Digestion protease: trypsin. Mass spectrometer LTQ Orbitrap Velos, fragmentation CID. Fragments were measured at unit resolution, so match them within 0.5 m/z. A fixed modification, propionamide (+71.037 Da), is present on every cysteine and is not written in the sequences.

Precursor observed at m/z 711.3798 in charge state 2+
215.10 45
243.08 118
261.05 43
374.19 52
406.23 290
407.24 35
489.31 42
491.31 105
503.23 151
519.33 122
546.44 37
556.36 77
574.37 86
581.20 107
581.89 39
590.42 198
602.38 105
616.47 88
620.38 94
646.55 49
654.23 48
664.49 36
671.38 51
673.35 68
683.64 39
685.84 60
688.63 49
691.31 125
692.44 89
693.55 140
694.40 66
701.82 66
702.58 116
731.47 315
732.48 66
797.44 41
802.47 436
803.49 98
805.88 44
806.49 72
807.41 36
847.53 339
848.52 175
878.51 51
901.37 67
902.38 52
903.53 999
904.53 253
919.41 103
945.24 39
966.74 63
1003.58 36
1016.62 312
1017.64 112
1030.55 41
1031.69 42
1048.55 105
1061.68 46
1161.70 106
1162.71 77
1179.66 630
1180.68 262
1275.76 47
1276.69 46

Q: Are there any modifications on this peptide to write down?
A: The answer is no.

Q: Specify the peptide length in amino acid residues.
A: It has 12 residues.

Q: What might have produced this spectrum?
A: IEYITADLELNK
Chance of being right: 0.99

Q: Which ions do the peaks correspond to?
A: 215.10: a2; 243.08: b2; 261.05: y2; 374.19: y3; 406.23: b3; 407.24: b3 isotope; 491.31: a4; 503.23: y4; 519.33: b4; 590.42: y10++; 602.38: b5-H2O; 616.47: y5; 620.38: b5; 673.35: b6-H2O; 691.31: b6; 702.58: precursor-H2O++; 731.47: y6; 732.48: y6 isotope; 802.47: y7; 803.49: y7 isotope; 806.49: b7; 807.41: b7 isotope; 903.53: y8; 904.53: y8 isotope; 919.41: b8; 1016.62: y9; 1017.64: y9 isotope; 1030.55: b9-H2O; 1048.55: b9; 1161.70: b10; 1179.66: y10; 1180.68: y10 isotope; 1275.76: b11; 1276.69: b11 isotope

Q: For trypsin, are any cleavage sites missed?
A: Count: 0.

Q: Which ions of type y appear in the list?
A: y2, y3, y4, y5, y6, y7, y8, y9 and y10.

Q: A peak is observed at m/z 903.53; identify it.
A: m/z 903.53 corresponds to y8, i.e. the last 8 residues (TADLELNK), charge 1+.